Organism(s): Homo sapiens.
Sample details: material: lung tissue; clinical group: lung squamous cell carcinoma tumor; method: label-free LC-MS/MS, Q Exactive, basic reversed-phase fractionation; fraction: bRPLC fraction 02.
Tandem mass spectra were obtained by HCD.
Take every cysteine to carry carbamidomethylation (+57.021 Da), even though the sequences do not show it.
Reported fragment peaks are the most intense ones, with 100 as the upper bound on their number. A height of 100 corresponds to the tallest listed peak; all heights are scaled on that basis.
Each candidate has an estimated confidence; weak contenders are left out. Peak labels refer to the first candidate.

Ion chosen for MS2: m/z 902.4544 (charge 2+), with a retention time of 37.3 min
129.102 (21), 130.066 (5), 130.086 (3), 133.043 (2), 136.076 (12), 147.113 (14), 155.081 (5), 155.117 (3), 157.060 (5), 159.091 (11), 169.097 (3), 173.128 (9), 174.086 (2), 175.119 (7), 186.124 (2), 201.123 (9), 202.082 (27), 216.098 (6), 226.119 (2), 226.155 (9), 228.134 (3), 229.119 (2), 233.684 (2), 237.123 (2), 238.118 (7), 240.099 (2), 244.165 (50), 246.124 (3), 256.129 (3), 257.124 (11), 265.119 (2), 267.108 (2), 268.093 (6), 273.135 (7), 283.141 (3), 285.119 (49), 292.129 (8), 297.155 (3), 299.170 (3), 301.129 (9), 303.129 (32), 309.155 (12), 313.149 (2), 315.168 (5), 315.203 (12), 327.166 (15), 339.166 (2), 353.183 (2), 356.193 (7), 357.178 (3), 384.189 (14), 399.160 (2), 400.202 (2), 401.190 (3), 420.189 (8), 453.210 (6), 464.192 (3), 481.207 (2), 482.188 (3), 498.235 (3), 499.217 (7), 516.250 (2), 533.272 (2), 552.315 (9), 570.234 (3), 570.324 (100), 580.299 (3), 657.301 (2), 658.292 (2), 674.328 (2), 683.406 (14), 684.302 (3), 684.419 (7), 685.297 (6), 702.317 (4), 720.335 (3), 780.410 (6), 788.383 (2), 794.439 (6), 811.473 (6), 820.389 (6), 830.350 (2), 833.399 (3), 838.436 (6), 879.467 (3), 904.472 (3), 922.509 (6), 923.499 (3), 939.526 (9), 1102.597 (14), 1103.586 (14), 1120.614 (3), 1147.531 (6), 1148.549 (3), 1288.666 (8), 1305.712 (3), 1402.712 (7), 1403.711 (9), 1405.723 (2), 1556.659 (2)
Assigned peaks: {"y6": 570.324, "y2": 244.165, "b3-H2O": 285.119, "b3": 303.129, "b2": 202.082, "y1-H2O": 129.102, "PGTA internal": 327.166, "y1": 147.113, "y10": 1102.597, "y7": 683.406, "b4-H2O": 384.189, "y3": 315.203, "imm Y": 136.076, "imm W": 159.091, "QQ internal": 257.124, "NW internal": 301.129, "y2-H2O": 226.155, "y12 M+1": 1403.711, "y6-H2O": 552.315, "TV-CO internal": 173.128, "y9": 939.526, "TV internal": 201.123, "YQQ internal": 420.189, "YQ internal": 292.129, "y11": 1288.666, "NW-CO internal": 273.135, "PGT-H2O internal": 238.118, "y12": 1402.712, "b5-NH3": 499.217, "NT internal": 216.098, "y8": 811.473, "b6-NH3": 685.297, "y8-NH3": 794.439, "NTV internal": 315.168, "PG internal": 155.081, "b6": 702.317, "NTV-H2O internal": 297.155, "PGT internal": 256.129, "b6-H2O": 684.302, "AP internal": 169.097, "NWY internal": 464.192, "b5-H2O": 498.235, "y1-NH3": 130.086, "a2": 174.086, "a6": 674.328, "YQQL internal": 533.272}
Peptide candidates:
- SNTVNWYQQLPGTAPK - very strong
Mods: none
Elemental formula: C81H122N22O25
Error: -0.5 ppm
Intensity explained: 74%
Protein match: Immunoglobulin lambda variable 1-44 (IGLV1-44, P01699)
Location: 50-65
Taxon: Homo sapiens